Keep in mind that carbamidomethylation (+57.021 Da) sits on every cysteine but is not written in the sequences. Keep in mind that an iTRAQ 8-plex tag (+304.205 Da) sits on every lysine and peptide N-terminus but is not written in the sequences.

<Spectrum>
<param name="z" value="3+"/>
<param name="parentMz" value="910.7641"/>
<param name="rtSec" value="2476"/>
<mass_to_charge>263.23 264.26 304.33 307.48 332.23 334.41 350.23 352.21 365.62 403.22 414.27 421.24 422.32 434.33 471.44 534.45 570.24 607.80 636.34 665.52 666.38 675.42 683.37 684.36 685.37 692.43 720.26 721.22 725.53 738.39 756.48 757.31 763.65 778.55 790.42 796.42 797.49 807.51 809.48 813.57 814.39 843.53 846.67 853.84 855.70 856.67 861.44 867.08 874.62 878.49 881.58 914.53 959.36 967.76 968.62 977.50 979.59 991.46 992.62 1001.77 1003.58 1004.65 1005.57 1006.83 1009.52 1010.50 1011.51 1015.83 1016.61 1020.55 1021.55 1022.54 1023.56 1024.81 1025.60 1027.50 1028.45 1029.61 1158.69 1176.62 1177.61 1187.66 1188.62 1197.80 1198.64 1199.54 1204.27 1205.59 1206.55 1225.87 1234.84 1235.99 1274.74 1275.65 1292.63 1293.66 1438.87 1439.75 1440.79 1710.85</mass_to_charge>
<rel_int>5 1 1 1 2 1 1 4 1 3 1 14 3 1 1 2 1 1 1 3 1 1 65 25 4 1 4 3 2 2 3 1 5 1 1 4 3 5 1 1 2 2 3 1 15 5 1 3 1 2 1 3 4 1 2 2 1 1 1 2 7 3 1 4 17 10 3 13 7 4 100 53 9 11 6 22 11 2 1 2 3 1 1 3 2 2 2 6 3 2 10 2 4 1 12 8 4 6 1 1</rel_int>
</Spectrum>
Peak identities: 263.23 (y(2)), 683.37 (y(6)), 796.42 (y(7)), 763.65 (y(15)++), 855.70 (y(17)++), 807.51 (b(5)), 1021.55 (b(7)), 1205.59 (b(9)), 1292.63 (b(10)), 1024.81 (b(18)++), 1234.84 (b(22)++), 1003.58 (b(7)-H2O), 1015.83 (b(18)-H2O++), 1177.61 (a(9)), 684.36 (y(6) M+1), 1004.65 (b(7)-H2O M+1), 1022.54 (b(7) M+1), 1206.55 (b(9) M+1), 1293.66 (b(10) M+1)
Likeliest peptide: ENGSDTLPSSPGSGDQTLPDHAPF (very high)
Molecular formula: C109[13C]7H176N31[15N]O44 | Calculated monoisotopic mass: 2729.2723 Da | Mass error: -0.7 ppm | Explained intensity: 59% | Backbone bonds with an ion: 7 of 23 | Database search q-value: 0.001 | Protein match: Tumor protein D54 (Tpd52l2, Q6PCT3) | Neutral mass: 2729.270 Da | Residues whose order the peaks leave open: E1-D5, T6-L7, P8-S9, P11-T17, P19-A22, P23-F24

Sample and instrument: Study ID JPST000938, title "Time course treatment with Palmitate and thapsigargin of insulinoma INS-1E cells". Species of origin: Rattus rattus. Sample conditions: material: INS-1E insulinoma cells; strain: INS-1E. The enzyme used for digestion was trypsin. Fragmentation: CID; instrument: LTQ Orbitrap Velos. Fragment masses are of low resolution, good to about 0.5 m/z.